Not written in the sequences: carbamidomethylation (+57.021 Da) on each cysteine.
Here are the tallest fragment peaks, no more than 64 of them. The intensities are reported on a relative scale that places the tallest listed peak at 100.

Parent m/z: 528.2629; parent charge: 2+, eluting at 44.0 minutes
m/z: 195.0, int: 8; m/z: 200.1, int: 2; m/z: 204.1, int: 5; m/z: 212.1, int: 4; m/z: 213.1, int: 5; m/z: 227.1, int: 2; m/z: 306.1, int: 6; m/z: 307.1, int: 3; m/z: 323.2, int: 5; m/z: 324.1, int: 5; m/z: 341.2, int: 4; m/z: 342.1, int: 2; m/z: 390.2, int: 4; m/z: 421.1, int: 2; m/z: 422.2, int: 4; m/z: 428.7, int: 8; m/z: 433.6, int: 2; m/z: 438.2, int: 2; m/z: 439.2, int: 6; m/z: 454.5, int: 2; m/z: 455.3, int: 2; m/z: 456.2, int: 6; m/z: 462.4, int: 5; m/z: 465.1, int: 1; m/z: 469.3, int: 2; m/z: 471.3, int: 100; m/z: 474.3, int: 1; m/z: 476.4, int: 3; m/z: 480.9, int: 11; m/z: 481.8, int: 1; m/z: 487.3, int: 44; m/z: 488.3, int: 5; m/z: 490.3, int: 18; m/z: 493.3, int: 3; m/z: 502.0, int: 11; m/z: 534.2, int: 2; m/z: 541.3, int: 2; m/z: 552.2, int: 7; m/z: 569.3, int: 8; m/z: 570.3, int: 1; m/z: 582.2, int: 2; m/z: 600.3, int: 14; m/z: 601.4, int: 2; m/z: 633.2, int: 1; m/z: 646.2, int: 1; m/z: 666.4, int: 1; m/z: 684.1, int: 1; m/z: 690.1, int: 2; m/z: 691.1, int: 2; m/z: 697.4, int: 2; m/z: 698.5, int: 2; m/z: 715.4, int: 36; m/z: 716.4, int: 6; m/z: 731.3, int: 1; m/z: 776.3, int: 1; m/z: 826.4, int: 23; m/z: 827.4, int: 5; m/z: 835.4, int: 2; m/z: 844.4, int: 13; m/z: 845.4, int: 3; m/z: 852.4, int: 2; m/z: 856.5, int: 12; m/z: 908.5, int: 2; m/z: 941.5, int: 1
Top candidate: NPEDLPWGK (almost certain)
Mods: none; Chemical formula: C48H70N12O15; Calculated monoisotopic mass: 1054.5084 Da; Precursor error: +2.7 ppm; Bond coverage: 7 of 8; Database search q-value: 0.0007
Identified fragments: 204.1 y2+ | 390.2 y3+ | 487.3 y4+ | 600.3 y5+ | 715.4 y6+ | 844.4 y7+ | 471.3 y8++ | 212.1 b2+ | 341.2 b3+ | 456.2 b4+ | 569.3 b5+ | 469.3 y4-H2O+ | 697.4 y6-H2O+ | 826.4 y7-H2O+ | 195.0 b2-NH3+ | 323.2 b3-H2O+ | 324.1 b3-NH3+ | 439.2 b4-NH3+ | 552.2 b5-NH3+ | 488.3 y4+ isotope | 570.3 b5+ isotope | 601.4 y5+ isotope | 716.4 y6+ isotope | 845.4 y7+ isotope

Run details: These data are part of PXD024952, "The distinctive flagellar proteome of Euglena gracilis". The analysed material came from Euglena gracilis. Experimental condition: strain: Z1; medium: Hutner's medium; material: flagellar fraction. Enzyme used for proteolysis: trypsin. MS instrument: LTQ Orbitrap Velos | fragmentation: CID. The fragment scans are low resolution (about ±0.5 m/z).